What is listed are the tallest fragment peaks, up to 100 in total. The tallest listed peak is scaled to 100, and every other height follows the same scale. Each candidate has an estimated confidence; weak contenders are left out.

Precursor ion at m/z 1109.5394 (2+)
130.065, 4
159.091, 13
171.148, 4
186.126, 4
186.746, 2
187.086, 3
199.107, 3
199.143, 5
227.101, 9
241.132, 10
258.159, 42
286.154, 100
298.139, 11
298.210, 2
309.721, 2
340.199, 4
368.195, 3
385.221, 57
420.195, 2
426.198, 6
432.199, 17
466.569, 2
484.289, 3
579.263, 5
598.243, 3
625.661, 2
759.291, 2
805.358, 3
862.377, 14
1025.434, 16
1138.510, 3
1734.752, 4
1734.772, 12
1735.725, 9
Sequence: WQRQYNDFPTATEPVTHK 60%
Fragment matches: 159.091: W immonium; 368.195: y3-NH3; 385.221: y3; 484.289: y4; 1138.510: b8; 1734.772: b14

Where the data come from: The sample originates from Saccharomycopsis capsularis. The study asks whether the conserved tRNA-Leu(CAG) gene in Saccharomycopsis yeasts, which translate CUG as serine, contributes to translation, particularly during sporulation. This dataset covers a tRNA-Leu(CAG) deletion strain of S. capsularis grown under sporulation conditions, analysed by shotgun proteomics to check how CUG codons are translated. The sample: strain: NRRL Y-17639; genotype: tRNA-Leu(CAG) deletion; material: cells; treatment: sporulation condition; medium: YM agar; time: 24 days at 25 °C. Digest: trypsin. The instrument in this experiment was Q Exactive. These are deconvoluted peaks, so an ion of higher charge, the precursor included, can appear at its 1+ m/z.